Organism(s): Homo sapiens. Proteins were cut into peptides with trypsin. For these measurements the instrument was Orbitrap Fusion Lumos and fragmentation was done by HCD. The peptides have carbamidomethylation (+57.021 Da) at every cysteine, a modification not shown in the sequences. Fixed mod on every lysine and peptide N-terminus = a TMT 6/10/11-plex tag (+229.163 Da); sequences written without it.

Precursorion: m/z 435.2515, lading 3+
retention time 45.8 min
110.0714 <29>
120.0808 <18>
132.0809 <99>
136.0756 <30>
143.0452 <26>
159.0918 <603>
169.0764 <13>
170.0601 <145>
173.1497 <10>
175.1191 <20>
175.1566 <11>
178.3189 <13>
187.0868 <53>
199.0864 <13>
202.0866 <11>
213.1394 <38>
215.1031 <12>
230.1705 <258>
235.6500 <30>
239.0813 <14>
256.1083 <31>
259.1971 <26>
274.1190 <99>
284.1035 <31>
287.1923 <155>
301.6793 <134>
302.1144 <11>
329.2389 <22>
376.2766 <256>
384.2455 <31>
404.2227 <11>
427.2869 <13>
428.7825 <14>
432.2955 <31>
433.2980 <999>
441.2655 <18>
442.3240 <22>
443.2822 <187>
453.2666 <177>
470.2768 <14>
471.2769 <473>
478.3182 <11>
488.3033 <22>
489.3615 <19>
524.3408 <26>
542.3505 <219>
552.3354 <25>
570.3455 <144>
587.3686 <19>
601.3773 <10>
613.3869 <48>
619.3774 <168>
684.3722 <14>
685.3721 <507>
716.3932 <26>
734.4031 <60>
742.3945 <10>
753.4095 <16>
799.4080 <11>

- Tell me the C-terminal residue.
  K, lysine.

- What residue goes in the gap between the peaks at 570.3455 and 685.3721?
  The peaks are 115.0266 apart, matching aspartate (D) with residue mass 115.0269.

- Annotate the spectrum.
  y1 +K: 376.28
y2 +G: 433.30
y3 +W: 619.38
y4 +D: 734.40
b1 +G: 287.19
b2 +P: 384.25
b3 +S: 471.28
b4 +V: 570.35
b5 +D: 685.37
y3-NH3^2+: 301.68
y4-H2O: 716.39
b3-H2O: 453.27
b4-H2O: 552.34
a1: 259.20
a3: 443.28
a4: 542.35
int(VD): 215.10
int(DW-CO): 274.12
int(DW): 302.11
W immonium: 159.09
tag ion: 230.17

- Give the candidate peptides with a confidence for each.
  1. GPSVDWGK - 99%